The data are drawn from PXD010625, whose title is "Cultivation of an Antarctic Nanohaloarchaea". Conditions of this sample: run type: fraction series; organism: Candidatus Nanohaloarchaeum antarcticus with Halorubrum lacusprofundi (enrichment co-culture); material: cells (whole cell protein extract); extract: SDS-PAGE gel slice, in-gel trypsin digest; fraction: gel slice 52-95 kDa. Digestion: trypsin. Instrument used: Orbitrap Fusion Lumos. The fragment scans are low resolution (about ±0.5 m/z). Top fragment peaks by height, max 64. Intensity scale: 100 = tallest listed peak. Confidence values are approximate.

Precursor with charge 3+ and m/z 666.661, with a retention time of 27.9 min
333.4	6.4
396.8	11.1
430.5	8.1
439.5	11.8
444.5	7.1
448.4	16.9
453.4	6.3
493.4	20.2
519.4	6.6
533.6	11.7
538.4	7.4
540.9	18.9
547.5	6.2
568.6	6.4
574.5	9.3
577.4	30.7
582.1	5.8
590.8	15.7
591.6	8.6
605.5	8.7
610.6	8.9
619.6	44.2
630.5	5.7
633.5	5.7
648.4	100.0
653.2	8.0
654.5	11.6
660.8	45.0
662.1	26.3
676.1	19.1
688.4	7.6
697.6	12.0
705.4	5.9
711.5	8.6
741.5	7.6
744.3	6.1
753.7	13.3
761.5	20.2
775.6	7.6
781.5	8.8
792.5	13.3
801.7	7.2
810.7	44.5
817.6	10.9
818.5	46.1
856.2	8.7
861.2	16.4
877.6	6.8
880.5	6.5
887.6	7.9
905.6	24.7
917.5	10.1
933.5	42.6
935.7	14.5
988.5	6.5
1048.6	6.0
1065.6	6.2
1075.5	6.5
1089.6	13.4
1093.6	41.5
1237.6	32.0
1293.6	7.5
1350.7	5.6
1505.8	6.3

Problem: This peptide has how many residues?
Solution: Residues: 19.

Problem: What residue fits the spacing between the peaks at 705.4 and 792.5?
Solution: With a residue mass of 87.0, serine (S) matches the gap of 87.1.

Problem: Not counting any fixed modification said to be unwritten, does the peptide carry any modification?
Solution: Yes. Modification(s): carbamidomethylation on C10.

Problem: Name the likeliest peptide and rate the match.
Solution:
* KGIGHPDSIC[Carbamidomethyl]DGIAESVSR (99%)

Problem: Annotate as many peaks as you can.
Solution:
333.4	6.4 [none]
396.8	11.1 [b8++]
430.5	8.1 [none]
439.5	11.8 [none]
444.5	7.1 [b9-H2O++]
448.4	16.9 [y4]
453.4	6.3 [b9++]
493.4	20.2 [b5]
519.4	6.6 [none]
533.6	11.7 [b10++]
538.4	7.4 [y10-H2O++]
540.9	18.9 [none]
547.5	6.2 [y10++]
568.6	6.4 [none]
574.5	9.3 [none]
577.4	30.7 [y5]
582.1	5.8 [none]
590.8	15.7 [b11++]
591.6	8.6 [none]
605.5	8.7 [none]
610.6	8.9 [b12-H2O++]
619.6	44.2 [b12++]
630.5	5.7 [y6-H2O]
633.5	5.7 [none]
648.4	100.0 [y6]
653.2	8.0 [none]
654.5	11.6 [none]
660.8	45.0 [precursor-H2O+++]
662.1	26.3 [none]
676.1	19.1 [b13++]
688.4	7.6 [b7-NH3]
697.6	12.0 [none]
705.4	5.9 [b7]
711.5	8.6 [b14++]
741.5	7.6 [none]
744.3	6.1 [none]
753.7	13.3 [y14++]
761.5	20.2 [y7]
775.6	7.6 [none]
781.5	8.8 [none]
792.5	13.3 [b8]
801.7	7.2 [none]
810.7	44.5 [b16-H2O++]
817.6	10.9 [none]
818.5	46.1 [y8]
856.2	8.7 [none]
861.2	16.4 [none]
877.6	6.8 [none]
880.5	6.5 [none]
887.6	7.9 [b9-H2O]
905.6	24.7 [b9]
917.5	10.1 [none]
933.5	42.6 [y9]
935.7	14.5 [y18++]
988.5	6.5 [none]
1048.6	6.0 [b10-NH3]
1065.6	6.2 [b10]
1075.5	6.5 [y10-H2O]
1089.6	13.4 [none]
1093.6	41.5 [y10]
1237.6	32.0 [b12]
1293.6	7.5 [y12]
1350.7	5.6 [b13]
1505.8	6.3 [y14]

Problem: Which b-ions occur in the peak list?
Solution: b5, b7, b8, b9, b10, b11, b12, b13 and b14.

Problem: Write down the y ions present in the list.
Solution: y4, y5, y6, y7, y8, y9, y10, y12, y14 and y18.

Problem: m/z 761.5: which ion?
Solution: The signal at m/z 761.5 corresponds to y7, namely the last 7 residues (IAESVSR), charge 1+.